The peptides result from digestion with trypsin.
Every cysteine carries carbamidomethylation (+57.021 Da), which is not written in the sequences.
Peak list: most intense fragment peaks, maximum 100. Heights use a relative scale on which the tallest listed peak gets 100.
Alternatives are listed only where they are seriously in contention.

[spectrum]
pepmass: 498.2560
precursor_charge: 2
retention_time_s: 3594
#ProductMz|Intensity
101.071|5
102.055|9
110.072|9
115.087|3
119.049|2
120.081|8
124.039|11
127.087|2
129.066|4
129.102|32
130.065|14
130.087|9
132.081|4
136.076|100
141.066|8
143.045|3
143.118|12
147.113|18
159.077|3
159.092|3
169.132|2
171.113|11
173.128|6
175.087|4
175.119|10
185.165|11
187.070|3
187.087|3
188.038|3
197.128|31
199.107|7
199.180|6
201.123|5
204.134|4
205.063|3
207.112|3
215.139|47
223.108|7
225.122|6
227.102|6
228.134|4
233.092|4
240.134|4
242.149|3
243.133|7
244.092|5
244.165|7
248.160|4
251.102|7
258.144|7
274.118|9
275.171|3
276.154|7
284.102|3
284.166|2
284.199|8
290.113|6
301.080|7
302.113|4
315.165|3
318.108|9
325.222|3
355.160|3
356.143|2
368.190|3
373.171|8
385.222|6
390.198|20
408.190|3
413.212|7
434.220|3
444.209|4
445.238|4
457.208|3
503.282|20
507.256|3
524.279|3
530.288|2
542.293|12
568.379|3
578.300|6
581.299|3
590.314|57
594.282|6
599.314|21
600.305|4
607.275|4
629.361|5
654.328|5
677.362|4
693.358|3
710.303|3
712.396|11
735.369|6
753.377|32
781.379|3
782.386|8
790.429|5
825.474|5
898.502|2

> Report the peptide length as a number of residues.
8 residues.

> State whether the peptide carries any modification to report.
No, none.

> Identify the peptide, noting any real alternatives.
ELYSLNEK, very high, 99%

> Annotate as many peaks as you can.
136.076: Imm-Y; 590.314: y(5); 215.139: a(2); 753.377: y(6); 129.102: y(1)-18; 503.282: y(4); 390.198: y(3); 147.113: y(1); 130.087: y(1)-17; 102.055: a(1); 373.171: y(3)-17; 223.108: internal-YS-28; 258.144: y(2)-18; 276.154: y(2); 251.102: internal-YS; 243.133: b(2); 735.369: y(6)-18; 225.122: b(2)-18; 173.128: internal-SL-28; 244.092: internal-NE; 201.123: internal-SL; 233.092: internal-YS-18; 228.134: internal-LN; 444.209: internal-SLNE; 315.165: internal-SLN; 368.190: y(6)-18(2+)

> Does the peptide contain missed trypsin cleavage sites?
No, none.

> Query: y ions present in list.
y1, y2, y3, y4, y5 and y6.

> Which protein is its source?
Mitochondrial calcium uniporter regulator 1 (Mcur1, Q9CXD6), residues 265 to 272.

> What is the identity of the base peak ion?
The ion at m/z 136.076 is Imm-Y, corresponding to the immonium ion of tyrosine.